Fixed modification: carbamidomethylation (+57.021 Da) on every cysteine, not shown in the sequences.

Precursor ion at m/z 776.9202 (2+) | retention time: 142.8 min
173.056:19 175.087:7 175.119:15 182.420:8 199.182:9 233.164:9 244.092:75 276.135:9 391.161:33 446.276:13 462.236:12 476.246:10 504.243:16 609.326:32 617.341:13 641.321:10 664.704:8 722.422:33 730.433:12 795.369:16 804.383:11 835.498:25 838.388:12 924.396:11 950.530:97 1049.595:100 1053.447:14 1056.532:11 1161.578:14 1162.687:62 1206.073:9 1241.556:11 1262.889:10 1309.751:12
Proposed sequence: DGAFLVDILYSALR
Probability correct: 0.99
Molecular formula: C72H113N17O21
Theoretical neutral mass: 1551.8297 Da
Mass error: -2.5 ppm
Cleavages seen: 10 of 13
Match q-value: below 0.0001
Observed mass: 1551.826 Da
Order not shown by the fragments: D1-G2, S11-L13
Marked peaks: b2+ (173.056), y1+ (175.119), b3+ (244.092), internal GAF (276.135), b4+ (391.161), y4+ (446.276), a5+ (476.246), b5+ (504.243), y5+ (609.326), y6+ (722.422), y7+ (835.498), y8+ (950.530), y9+ (1049.595), y10+ (1162.687), y11+ (1309.751)

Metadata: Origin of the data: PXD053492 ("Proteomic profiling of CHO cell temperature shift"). The biological source of the sample is Cricetulus griseus. Recorded for this sample: strain: CHO-K1 (monoclonal antibody producing); material: cells; medium: SFM-II; treatment: 37 °C (no shift). Protein digestion was performed with trypsin. Spectra were acquired by HCD fragmentation; the instrument was Orbitrap Eclipse.